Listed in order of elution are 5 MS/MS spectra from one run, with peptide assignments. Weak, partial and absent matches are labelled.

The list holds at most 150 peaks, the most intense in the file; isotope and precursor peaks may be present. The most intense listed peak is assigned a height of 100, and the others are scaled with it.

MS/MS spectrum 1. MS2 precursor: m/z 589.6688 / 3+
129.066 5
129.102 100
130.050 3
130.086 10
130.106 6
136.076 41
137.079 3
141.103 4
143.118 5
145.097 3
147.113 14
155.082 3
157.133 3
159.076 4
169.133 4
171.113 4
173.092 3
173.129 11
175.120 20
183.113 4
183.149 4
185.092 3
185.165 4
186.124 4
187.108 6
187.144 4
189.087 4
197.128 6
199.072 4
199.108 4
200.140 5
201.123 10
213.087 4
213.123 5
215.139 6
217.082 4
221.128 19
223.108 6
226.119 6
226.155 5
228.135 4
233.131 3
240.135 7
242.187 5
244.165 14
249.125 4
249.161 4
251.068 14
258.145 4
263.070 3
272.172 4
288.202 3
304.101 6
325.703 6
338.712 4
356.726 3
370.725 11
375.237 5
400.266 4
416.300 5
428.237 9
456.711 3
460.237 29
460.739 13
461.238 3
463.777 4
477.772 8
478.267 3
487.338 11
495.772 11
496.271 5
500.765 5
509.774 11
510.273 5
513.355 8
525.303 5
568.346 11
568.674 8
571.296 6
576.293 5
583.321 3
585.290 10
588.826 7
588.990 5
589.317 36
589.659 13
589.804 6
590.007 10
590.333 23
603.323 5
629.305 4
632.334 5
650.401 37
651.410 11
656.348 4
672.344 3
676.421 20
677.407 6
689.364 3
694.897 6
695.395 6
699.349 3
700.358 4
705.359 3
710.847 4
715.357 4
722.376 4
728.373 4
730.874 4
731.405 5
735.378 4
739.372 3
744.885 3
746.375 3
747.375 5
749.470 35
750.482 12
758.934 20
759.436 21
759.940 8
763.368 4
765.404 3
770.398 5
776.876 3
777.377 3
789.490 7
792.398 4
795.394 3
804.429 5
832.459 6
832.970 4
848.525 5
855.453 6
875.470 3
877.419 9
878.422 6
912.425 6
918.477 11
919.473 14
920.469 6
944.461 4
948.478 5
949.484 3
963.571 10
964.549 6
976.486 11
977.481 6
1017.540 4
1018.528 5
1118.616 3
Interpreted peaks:
  136.076 imm Y
  137.079 imm Y isotope
  175.120 y1
  221.128 a2
  249.125 b2
  272.172 y2
  338.712 y5++
  400.266 y3
  513.355 y4
  583.321 parent-NH3+++
  676.421 y5
  694.897 y11++
  695.395 y11++ isotope
  758.934 y12++
  759.436 y12++ isotope
  759.940 y12++ 2nd isotope
  789.490 y6
  832.459 y13++
  877.419 b7
  878.422 b7 isotope
  976.486 b8
  977.481 b8 isotope
Suggested sequence: TFQDRTQVIYLKPR selected as M+2 (near certain)
Mods: none
Elemental formula: C80H129N23O22
Calculated mass: 1763.9683 Da

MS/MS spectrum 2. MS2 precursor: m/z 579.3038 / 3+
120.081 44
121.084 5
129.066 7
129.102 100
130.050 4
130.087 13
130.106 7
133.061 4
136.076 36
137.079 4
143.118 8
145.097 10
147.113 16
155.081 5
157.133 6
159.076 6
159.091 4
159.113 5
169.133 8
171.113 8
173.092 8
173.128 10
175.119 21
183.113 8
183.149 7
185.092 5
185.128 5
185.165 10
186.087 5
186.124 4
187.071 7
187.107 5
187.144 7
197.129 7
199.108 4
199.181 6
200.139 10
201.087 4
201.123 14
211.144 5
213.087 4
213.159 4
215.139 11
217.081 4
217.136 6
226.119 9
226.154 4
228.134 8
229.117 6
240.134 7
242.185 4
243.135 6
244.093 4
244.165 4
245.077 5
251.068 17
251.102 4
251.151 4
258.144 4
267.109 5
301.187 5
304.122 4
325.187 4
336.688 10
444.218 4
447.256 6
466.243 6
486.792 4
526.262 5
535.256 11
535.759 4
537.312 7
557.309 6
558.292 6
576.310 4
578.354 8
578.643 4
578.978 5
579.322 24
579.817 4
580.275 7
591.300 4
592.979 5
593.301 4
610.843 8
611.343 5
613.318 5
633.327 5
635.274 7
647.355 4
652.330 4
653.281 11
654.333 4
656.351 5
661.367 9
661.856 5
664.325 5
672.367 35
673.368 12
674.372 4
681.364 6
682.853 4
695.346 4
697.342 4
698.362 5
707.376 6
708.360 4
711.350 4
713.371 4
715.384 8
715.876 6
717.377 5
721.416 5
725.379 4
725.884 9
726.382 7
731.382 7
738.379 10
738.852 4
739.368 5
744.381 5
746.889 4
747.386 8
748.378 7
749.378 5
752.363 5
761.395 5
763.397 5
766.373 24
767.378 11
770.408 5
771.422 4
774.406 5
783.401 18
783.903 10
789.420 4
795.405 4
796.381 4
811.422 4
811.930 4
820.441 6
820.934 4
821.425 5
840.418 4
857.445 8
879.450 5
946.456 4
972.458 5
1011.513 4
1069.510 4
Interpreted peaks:
  120.081 imm F
  121.084 imm F isotope
  129.102 y1-H2O
  130.087 y1-NH3
  130.106 y1-H2O isotope
  143.118 a2
  147.113 y1
  171.113 b2
  228.134 b5-H2O++
  258.144 y2-NH3
  774.406 y6
  783.401 y14++
  783.903 y14++ isotope
  795.405 b15++
Suggested sequence: AVKSSTSGPFNQEKQK (long shot); else QVIPLNPPAECKPGDR selected as M+2 (long shot); else QVIPLN[Deamidated]PPAECKPGDR selected as M+1 (long shot); else Q[Deamidated]VIPLNPPAECKPGDR selected as M+1 (long shot)

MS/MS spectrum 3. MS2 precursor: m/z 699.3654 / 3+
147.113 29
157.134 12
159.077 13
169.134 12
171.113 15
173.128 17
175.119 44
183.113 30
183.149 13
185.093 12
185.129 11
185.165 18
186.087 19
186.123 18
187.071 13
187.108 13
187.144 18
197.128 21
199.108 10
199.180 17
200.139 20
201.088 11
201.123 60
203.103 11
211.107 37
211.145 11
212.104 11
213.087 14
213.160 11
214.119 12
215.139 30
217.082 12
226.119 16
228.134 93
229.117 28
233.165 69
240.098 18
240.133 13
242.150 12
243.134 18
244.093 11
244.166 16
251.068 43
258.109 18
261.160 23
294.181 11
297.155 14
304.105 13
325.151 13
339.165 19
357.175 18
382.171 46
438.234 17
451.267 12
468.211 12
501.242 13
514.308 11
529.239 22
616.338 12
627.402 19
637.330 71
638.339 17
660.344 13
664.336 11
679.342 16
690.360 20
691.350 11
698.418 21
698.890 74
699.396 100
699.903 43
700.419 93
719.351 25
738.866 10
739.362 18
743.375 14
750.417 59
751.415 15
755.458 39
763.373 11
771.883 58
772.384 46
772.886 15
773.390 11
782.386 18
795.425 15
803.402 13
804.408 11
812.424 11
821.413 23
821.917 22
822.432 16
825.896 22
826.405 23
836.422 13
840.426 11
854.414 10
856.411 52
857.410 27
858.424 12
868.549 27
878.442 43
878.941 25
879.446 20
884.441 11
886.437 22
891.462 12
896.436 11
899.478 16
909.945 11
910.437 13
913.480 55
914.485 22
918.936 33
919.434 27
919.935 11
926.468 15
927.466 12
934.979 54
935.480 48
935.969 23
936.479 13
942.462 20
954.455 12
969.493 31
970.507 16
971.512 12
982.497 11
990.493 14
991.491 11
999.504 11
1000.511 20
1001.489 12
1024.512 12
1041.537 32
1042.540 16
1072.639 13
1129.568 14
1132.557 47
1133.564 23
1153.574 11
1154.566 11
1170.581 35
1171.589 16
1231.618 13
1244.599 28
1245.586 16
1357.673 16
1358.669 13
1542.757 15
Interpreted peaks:
  147.113 y1
  200.139 a2
  211.107 b2-NH3
  228.134 b2
  294.181 y2
  357.175 internal QID
  438.234 y4
  679.342 y12++
  743.375 y13++
  763.373 y14-NH3++
  771.883 y14++
  772.384 y14++ isotope
  772.886 y14++ 2nd isotope
  773.390 y14++ 3rd isotope
  812.424 y15-H2O++
  821.413 y15++
  821.917 y15++ isotope
  878.442 y16++
  878.941 y16++ isotope
  879.446 y16++ 2nd isotope
  899.478 y8
  926.468 y17-NH3++
  934.979 y17++
  935.480 y17++ isotope
  982.497 y9-H2O
  990.493 y18-NH3++
  1000.511 y9
  1129.568 y10
  1244.599 y11
  1357.673 y12
  1358.669 y12 isotope
  1542.757 y14
Suggested sequence: VQLNVGQIDETGRFTGSFK (near certain)
Mods: none
Elemental formula: C92H146N26O30
Calculated mass: 2095.0698 Da
Mass error: +2.2 ppm

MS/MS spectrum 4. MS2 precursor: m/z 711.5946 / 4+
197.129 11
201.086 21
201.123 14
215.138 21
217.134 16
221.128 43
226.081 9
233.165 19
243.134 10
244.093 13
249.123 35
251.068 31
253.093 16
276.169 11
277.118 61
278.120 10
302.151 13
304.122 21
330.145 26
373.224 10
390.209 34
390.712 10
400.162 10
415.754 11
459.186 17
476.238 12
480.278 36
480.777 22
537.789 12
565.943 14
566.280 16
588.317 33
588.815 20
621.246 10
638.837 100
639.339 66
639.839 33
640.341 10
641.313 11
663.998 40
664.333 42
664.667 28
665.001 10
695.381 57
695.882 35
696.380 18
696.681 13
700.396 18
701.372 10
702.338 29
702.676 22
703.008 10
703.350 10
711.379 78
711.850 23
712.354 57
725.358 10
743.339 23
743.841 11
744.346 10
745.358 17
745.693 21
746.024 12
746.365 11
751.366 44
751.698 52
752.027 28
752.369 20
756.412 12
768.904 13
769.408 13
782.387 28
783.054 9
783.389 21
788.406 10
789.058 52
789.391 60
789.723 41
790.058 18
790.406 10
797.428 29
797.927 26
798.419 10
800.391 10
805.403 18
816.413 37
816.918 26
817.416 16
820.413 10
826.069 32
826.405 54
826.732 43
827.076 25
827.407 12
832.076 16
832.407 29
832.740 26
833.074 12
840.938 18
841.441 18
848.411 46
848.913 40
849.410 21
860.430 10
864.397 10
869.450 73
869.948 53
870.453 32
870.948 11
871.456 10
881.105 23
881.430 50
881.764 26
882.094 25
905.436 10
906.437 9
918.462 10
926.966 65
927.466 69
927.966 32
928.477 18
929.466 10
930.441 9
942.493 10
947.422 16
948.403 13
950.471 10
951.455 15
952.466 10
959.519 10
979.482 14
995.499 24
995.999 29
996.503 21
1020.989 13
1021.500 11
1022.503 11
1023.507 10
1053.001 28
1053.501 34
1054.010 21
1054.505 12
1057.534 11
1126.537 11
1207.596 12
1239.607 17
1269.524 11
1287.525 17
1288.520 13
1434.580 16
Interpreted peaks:
  197.129 internal IT-H2O
  201.086 b2
  215.138 internal IT
  243.134 internal EL
  249.123 internal FE-CO
  253.093 internal DH
  277.118 internal FE
  278.120 internal FE isotope
  330.145 b3-H2O
  400.162 internal FDH
  415.754 y7++
  459.186 b4-H2O
  480.278 y8++
  480.777 y8++ isotope
  537.789 y9++
  588.317 y10++
  588.815 y10++ isotope
  638.837 y11++
  639.339 y11++ isotope
  639.839 y11++ 2nd isotope
  640.341 y11++ 3rd isotope
  663.998 y18+++
  664.333 y18+++ isotope
  664.667 y18+++ 2nd isotope
  665.001 y18+++ 3rd isotope
  695.381 y12++
  695.882 y12++ isotope
  696.380 y12++ 2nd isotope
  700.396 y6-NH3
  702.338 y19+++
  702.676 y19+++ isotope
  703.008 y19+++ 2nd isotope
  751.366 y20+++
  751.698 y20+++ isotope
  752.027 y20+++ 2nd isotope
  752.369 y20+++ 3rd isotope
  768.904 y13++
  769.408 y13++ isotope
  788.406 y14-H2O++
  789.058 y21+++
  789.391 y21+++ isotope
  789.723 y21+++ 2nd isotope
  790.058 y21+++ 3rd isotope
  797.428 y14++
  797.927 y14++ isotope
  832.076 y22+++
  832.407 y22+++ isotope
  832.740 y22+++ 2nd isotope
  833.074 y22+++ 3rd isotope
  840.938 y15++
  841.441 y15++ isotope
  860.430 y16-H2O++
  869.450 y16++
  869.948 y16++ isotope
  870.453 y16++ 2nd isotope
  870.948 y16++ 3rd isotope
  881.105 y23+++
  918.462 y17-NH3++
  926.966 y17++
  927.466 y17++ isotope
  927.966 y17++ 2nd isotope
  995.499 y18++
  995.999 y18++ isotope
  996.503 y18++ 2nd isotope
  1053.001 y19++
  1053.501 y19++ isotope
  1054.010 y19++ 2nd isotope
  1054.505 y19++ 3rd isotope
  1057.534 y9-NH3
  1126.537 y20++
  1287.525 b12-H2O
  1288.520 b12-H2O isotope
  1434.580 b13-H2O
Suggested sequence: EAFELFDHDGSGFITTDEIGVVMRR selected as M+2 (near certain)
Mods: none
Elemental formula: C125H189N33O41S
Calculated mass: 2840.3439 Da

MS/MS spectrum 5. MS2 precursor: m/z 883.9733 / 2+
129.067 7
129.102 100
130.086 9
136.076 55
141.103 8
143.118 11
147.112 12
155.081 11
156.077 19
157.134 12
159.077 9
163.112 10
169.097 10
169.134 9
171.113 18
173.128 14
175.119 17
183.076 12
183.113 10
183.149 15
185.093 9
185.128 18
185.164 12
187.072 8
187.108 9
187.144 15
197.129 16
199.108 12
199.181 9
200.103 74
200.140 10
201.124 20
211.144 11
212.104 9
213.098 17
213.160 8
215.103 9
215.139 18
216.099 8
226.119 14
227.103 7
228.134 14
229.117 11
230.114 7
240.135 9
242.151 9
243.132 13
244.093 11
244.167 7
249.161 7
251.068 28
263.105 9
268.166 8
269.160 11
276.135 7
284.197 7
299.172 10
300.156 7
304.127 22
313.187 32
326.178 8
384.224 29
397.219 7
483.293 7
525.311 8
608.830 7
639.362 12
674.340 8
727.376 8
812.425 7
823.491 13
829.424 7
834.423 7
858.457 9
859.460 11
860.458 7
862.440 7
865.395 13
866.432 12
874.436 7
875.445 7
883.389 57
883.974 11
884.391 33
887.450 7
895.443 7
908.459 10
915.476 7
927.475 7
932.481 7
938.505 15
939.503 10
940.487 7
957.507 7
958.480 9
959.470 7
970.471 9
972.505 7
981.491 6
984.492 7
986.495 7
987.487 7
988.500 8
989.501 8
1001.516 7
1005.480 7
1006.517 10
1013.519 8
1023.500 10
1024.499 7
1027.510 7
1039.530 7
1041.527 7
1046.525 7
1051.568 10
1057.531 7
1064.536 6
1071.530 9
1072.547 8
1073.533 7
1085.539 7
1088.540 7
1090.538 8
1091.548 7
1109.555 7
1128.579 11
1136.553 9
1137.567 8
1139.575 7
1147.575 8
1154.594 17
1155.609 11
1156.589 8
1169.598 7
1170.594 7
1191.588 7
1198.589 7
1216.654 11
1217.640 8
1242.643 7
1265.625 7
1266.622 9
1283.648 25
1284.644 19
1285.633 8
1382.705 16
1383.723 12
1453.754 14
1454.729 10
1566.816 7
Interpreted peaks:
  156.077 y1
  183.076 b2-NH3
  200.103 b2
  213.098 y2
  242.151 internal ALG
  284.197 internal IAV
  299.172 internal ALN
  300.156 internal AVE
  313.187 b3
  326.178 y3
  384.224 b4
  397.219 y4
  483.293 b5
  525.311 y5
  639.362 y6
  727.376 y14++
  823.491 y8
  938.505 y9
  939.503 y9 isotope
  1109.555 b11-H2O
  1154.594 y11
  1265.625 y12-H2O
  1266.622 y12-NH3
  1283.648 y12
  1284.644 y12 isotope
  1382.705 y13
  1453.754 y14
  1566.816 y15
Suggested sequence: AQIAVECLDALNKALGH selected as M+1 (very likely)

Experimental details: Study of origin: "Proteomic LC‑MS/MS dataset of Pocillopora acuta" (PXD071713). The sample derives from Pocillopora acuta. Sample details: material: whole larvae (pool of 10); time: planula larva. Proteins were digested with trypsin. The spectra come from Q Exactive HF, and fragmentation was by HCD.